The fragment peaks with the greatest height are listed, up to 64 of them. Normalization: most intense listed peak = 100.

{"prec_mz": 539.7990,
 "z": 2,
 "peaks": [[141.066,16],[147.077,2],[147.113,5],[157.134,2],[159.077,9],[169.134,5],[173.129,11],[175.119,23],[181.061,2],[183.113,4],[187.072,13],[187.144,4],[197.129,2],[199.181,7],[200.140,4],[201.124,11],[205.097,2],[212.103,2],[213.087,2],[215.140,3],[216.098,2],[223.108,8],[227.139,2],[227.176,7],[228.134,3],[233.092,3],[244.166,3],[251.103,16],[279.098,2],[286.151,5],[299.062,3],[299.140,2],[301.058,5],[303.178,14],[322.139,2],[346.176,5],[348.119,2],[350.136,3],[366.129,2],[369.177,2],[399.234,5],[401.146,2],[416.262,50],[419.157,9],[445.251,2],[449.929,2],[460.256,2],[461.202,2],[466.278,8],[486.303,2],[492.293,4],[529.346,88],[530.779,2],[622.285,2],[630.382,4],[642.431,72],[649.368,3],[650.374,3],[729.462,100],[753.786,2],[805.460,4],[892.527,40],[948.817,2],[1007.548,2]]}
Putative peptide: ADYSLILQR, probability 99%
Precursor mass error: +1.5 ppm; Organism: Mus musculus; Order not shown by the fragments: none
Labelled peaks:
ion	m/z
y1 +R	175.12
y2 +Q	303.18
y3 +L	416.26
y4 +I	529.35
y5 +L	642.43
y6 +S	729.46
y7 +Y	892.53
y8 +D	1007.55
b2 +AD	187.07
b3 +Y	350.14
y2-NH3	286.15
y3-NH3	399.23
b4-H2O	419.16
a2	159.08
a3	322.14
internal SL-CO	173.13
internal SL-H2O	183.11
internal LI-CO	199.18
internal SL	201.12
internal YS-CO	223.11
internal LI	227.18
internal YS-H2O	233.09
internal YS	251.10
internal DY	279.10
internal DYS-H2O	348.12
internal DYS	366.13

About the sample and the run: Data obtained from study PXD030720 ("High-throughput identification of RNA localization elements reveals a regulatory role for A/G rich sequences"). The sample is from Mus musculus. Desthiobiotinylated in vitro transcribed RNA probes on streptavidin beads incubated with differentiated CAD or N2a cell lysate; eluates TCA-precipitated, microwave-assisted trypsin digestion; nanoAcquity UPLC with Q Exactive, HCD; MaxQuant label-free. Sample details: material: RNA pull-down eluate from differentiated neuronal cell lysate; extract: desthiobiotinylated RNA affinity purification. Cleaved with trypsin. The instrument was Q Exactive HF. Peaks come from MaxQuant's processed lists, in which most multiply charged fragments are given as 1+.